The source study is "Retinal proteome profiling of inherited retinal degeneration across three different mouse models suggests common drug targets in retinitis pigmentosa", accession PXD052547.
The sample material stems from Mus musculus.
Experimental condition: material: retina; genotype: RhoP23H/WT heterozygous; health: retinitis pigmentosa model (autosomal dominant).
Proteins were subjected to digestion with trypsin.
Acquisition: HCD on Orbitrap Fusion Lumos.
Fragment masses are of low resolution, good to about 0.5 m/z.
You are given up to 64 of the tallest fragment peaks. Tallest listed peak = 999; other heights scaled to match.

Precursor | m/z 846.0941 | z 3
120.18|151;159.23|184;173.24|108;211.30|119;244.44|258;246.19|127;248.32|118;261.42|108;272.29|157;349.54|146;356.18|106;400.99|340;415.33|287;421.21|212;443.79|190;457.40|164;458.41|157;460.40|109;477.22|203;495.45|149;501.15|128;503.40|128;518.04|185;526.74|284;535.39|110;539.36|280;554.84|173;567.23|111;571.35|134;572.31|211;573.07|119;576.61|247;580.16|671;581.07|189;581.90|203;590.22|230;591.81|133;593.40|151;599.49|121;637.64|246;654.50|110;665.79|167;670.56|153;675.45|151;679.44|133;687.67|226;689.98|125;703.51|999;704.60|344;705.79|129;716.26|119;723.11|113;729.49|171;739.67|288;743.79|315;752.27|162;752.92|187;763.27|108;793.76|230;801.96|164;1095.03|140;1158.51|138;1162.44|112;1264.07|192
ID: THHDVIPISC(cam)LTEFPNVVQMAK
Confidence in the match: firm
Mods: carbamidomethylation on C10
Chemical formula: C112H178N30O33S2
Calculated mass: 2535.2614 Da
Intensity explained: 34%
Cleavages seen: 12 of 21
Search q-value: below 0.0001
Organism: Mus musculus
Measured neutral mass: 2535.260 Da
Identified fragments:
* 477.22 = y4
* 576.61 = y5
* 675.45 = y6
* 581.90 = y10(2+)
* 246.19 = b4(2+)
* 590.22 = b5
* 703.51 = b6
* 400.99 = b7(2+)
* 457.40 = b8(2+)
* 501.15 = b9(2+)
* 637.64 = b11(2+)
* 1095.03 = b19(2+)
* 460.40 = y4-NH3
* 743.79 = b13-H2O(2+)
* 211.30 = a2
* 120.18 = Imm-F
* 704.60 = b6+i